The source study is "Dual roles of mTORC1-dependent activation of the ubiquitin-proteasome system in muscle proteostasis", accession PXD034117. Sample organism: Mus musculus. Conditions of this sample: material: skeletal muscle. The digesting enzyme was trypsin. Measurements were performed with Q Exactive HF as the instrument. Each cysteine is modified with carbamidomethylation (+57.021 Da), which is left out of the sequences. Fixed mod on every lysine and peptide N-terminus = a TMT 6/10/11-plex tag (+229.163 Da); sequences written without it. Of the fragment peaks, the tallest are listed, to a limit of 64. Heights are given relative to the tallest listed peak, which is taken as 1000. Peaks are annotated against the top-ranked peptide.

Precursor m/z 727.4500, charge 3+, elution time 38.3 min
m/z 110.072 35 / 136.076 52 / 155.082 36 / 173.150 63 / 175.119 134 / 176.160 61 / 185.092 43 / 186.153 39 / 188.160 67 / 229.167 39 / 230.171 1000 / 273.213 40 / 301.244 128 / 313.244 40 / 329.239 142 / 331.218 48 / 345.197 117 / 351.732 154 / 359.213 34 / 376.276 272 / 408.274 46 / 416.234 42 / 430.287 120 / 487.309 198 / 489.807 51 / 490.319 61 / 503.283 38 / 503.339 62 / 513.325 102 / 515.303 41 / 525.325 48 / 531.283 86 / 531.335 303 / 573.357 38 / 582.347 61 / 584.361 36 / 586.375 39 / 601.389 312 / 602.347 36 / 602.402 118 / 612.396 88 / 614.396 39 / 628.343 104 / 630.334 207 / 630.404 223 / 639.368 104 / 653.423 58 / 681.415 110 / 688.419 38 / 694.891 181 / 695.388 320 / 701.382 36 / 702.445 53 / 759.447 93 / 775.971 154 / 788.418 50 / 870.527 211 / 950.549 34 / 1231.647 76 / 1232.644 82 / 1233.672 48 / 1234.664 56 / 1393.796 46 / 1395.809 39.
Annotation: 376.276 -> y1 +K, 601.389 -> y3 +PQ, 870.527 -> y6 +PAT, 614.396 -> y7^2+ +K, 775.971 -> y10^2+ +PPE, 329.239 -> b1 +V, 430.287 -> b2 +T, 531.335 -> b3 +T, 630.404 -> b4 +V, 487.309 -> y2-NH3, 584.361 -> y3-NH3, 513.325 -> b3-H2O, 612.396 -> b4-H2O, 301.244 -> a1, 503.339 -> a3, 681.415 -> PPEK internal, 230.171 -> tag ion
Putative IDs:
1) VTTVPPEKPATPQK, near certain, 99%
Modifications: only the fixed ones | Chemical formula: C91[13C]12H173N20[15N]3O27 | Mass error: +4.4 ppm | Share of listed intensity explained: 51% | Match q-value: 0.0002 | Organism: Mus musculus | Precursor neutral mass: 2179.328 Da | Residues the ladder does not order: P5-E7, P9-T11, P12-Q13